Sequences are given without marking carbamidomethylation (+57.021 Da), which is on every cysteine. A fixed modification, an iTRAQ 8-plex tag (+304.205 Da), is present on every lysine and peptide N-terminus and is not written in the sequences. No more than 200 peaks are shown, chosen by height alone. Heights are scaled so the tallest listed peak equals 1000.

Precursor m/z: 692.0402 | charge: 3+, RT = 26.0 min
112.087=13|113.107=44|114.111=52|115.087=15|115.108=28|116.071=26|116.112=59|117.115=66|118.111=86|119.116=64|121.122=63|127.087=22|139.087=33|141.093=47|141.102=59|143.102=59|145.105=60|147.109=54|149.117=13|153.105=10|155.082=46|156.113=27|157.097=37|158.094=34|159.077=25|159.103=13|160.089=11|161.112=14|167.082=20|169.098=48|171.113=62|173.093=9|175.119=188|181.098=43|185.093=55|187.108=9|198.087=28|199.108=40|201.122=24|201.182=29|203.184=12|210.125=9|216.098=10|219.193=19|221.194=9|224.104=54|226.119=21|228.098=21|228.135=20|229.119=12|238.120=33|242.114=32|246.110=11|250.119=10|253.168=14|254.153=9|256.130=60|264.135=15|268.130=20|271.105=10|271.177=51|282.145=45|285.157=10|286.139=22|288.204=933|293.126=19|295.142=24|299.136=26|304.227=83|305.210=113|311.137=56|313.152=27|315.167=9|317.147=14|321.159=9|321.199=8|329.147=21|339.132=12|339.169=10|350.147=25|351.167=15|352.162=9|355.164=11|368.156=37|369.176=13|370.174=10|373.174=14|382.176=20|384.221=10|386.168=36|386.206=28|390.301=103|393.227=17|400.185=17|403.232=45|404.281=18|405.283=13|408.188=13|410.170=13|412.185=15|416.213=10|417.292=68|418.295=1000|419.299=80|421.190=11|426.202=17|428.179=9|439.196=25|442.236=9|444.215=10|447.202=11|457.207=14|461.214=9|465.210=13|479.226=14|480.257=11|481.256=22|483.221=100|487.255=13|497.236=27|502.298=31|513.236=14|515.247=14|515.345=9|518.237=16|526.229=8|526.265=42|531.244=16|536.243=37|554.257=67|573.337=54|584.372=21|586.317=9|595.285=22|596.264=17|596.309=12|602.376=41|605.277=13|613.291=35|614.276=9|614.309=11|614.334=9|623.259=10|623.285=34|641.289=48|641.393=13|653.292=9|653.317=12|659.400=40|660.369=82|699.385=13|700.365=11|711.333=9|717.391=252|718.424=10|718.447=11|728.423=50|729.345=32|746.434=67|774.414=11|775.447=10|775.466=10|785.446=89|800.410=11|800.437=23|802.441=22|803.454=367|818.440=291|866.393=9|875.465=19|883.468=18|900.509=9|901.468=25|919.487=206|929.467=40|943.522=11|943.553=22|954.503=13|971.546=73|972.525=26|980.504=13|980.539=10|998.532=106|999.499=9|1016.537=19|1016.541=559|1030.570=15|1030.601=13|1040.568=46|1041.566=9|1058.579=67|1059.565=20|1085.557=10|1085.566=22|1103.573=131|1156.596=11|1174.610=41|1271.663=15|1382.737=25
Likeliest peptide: LPSGSGPASPTTGSAVDIR 99%
Molecular formula: C81[13C]7H148N25[15N]O31 | Precursor mass error: -1.0 ppm | Share of listed intensity explained: 70% | Bond coverage: 18 of 18
Explained peaks:
175.12: y1
288.20: y2
403.23: y3
502.30: y4
573.34: y5
660.37: y6
717.39: y7
818.44: y8
919.49: y9
1016.54: y10
1103.57: y11
1174.61: y12
1271.66: y13
418.30: b1
515.35: b2
602.38: b3
659.40: b4
746.43: b5
803.45: b6
900.51: b7
971.55: b8
1058.58: b9
158.09: y1-NH3
271.18: y2-NH3
386.21: y3-NH3
699.39: y7-H2O
700.37: y7-NH3
800.44: y8-H2O
901.47: y9-H2O
998.53: y10-H2O
999.50: y10-NH3
1085.57: y11-H2O
1156.60: y12-H2O
584.37: b3-H2O
641.39: b4-H2O
728.42: b5-H2O
785.45: b6-H2O
1040.57: b9-H2O
390.30: a1
775.47: a6
943.55: a8
127.09: internal GP-CO
141.10: internal PA-CO
155.08: internal GP
157.10: internal PS-CO
159.08: internal AS
167.08: internal PS-H2O
169.10: internal PA
171.11: internal AV
181.10: internal PT-H2O
185.09: internal PS
198.09: internal GSA-H2O
199.11: internal PT
201.12: internal DI-CO
216.10: internal GSA
224.10: internal PSG-H2O
226.12: internal GPA
228.10: internal TGS-H2O
229.12: internal DI
238.12: internal PAS-H2O
242.11: internal PSG
246.11: internal TGS
256.13: internal PAS
268.13: internal SPT-H2O
286.14: internal SPT
299.14: internal GSGP
313.15: internal SGPA
315.17: internal GSAV
317.15: internal TGSA
329.15: internal PSGS
373.17: internal SAVD
386.17: internal PSGSG
483.22: internal PSGSGP
515.25: internal PTTGSA
112.09: immonium R-NH3
305.21: intact tag
113.11: reporter ion
114.11: reporter ion
115.11: reporter ion
116.11: reporter ion
117.12: reporter ion
118.11: reporter ion
119.12: reporter ion
121.12: reporter ion
419.30: b1 13C
1041.57: b9-H2O 13C

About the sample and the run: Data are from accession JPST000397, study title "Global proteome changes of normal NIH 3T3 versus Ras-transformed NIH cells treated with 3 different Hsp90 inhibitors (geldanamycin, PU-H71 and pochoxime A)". Sample origin: Mus musculus. The sample: material: cultured fibroblast cells; time: 24 h treatment; medium: DMEM with 10% fetal bovine serum; mixed in run: normal NIH-3T3 and Ras-transformed NIH-3T3 cells treated with vehicle (DMSO), geldanamycin, PU-H71 or pochoxime A. The proteins were cleaved with trypsin. The data come from TripleTOF 5600.